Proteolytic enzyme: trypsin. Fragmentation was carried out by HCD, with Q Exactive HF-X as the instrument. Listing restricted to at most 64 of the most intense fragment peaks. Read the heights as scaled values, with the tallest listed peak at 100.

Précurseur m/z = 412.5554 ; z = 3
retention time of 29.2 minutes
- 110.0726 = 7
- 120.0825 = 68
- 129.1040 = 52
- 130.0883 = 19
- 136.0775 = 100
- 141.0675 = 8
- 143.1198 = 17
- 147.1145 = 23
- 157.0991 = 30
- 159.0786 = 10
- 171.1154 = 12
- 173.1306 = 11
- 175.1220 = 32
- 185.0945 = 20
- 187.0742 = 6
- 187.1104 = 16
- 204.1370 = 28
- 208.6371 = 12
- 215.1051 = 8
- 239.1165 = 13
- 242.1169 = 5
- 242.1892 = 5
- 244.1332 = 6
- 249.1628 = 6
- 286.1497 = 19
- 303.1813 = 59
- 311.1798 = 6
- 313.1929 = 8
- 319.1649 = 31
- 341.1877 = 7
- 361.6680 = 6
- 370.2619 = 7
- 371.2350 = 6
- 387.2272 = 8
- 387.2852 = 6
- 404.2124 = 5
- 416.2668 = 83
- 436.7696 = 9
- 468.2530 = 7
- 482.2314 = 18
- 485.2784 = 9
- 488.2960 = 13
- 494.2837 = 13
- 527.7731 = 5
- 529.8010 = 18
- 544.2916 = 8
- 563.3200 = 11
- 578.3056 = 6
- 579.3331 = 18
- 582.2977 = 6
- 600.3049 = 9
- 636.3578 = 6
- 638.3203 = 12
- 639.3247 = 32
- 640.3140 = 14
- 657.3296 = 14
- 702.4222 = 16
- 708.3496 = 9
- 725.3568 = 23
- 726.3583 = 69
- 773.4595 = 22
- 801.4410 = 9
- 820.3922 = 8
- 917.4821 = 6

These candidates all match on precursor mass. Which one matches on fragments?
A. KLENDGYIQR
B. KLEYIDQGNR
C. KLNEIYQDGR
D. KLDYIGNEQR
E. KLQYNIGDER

Result: A, KLENDGYIQR. The counts of b and y ions that match are 12 for A, 3 for B, 3 for C, 3 for D and 2 for E.

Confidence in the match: 99%
Peak annotations: 136.0775 imm. Y; 175.1220 y1; 208.6371 y3^2+; 242.1892 b2; 303.1813 y2; 371.2350 b3; 416.2668 y3; 468.2530 b4-NH3; 485.2784 b4; 579.3331 y4; 582.2977 b5-H2O; 600.3049 b5; 636.3578 y5; 639.3247 b6-H2O; 657.3296 b6; 820.3922 b7